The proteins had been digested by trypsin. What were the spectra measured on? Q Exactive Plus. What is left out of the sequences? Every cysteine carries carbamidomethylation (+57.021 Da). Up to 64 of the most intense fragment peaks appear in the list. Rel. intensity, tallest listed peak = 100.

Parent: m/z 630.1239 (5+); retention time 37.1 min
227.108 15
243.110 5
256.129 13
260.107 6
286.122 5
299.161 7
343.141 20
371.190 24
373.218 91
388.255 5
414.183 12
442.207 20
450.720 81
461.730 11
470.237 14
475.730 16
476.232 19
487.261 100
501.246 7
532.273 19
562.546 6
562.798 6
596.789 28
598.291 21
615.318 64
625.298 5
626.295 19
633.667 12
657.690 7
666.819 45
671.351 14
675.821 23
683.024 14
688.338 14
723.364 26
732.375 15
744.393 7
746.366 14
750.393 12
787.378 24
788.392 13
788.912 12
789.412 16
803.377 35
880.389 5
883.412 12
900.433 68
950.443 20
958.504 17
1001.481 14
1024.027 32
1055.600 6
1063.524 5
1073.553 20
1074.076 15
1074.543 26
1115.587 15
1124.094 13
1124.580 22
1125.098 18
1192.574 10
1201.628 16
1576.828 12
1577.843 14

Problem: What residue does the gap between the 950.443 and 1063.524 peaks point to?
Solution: Observed difference: 113.081. Matching residue: leucine or isoleucine (L/I). Residue mass: 113.084.

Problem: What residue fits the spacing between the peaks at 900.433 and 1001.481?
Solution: The residue mass of threonine (T) is 101.048, which matches the gap of 101.048.

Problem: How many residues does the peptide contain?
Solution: Its length is 28 residues.

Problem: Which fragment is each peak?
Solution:
int. QN 243.110
int. TPG 256.129
int. MQ 260.107
int. PGM 286.122
y5-H2O++ 299.161
int. PNM 343.141
y3+ 373.218
y8-NH3++ 442.207
y8++ 450.720
y4-NH3+ 470.237
b8++ 475.730
b8++ iso1 476.232
y4+ 487.261
y9++ 501.246
b9++ 532.273
b10++ 596.789
y5-NH3+ 598.291
y5+ 615.318
b11++ 625.298
b12-H2O++ 666.819
b12++ 675.821
b18+++ 683.024
b13-H2O++ 723.364
b13++ 732.375
y6+ 746.366
b7+ 787.378
b14++ 788.912
b14++ iso1 789.412
y7+ 803.377
y8-NH3+ 883.412
y8+ 900.433
b8+ 950.443
b17++ 958.504
y9+ 1001.481
b18++ 1024.027
b9+ 1063.524
b19++ 1073.553
b20-NH3++ 1115.587
b20++ 1124.094
b10+ 1192.574
b14+ 1576.828
b14+ iso1 1577.843

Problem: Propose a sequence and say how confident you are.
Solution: ALNDHHVYLEGTLLKPNMVTPGMQNPTR
Confidence: firm, 99%
Also possible: none

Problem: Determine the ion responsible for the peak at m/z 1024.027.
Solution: m/z 1024.027, ion b18++, the first 18 residues (ALNDHHVYLEGTLLKPNM), charge 2+.

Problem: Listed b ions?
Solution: b7, b8, b9, b10, b11, b12, b13, b14, b17, b18, b19 and b20.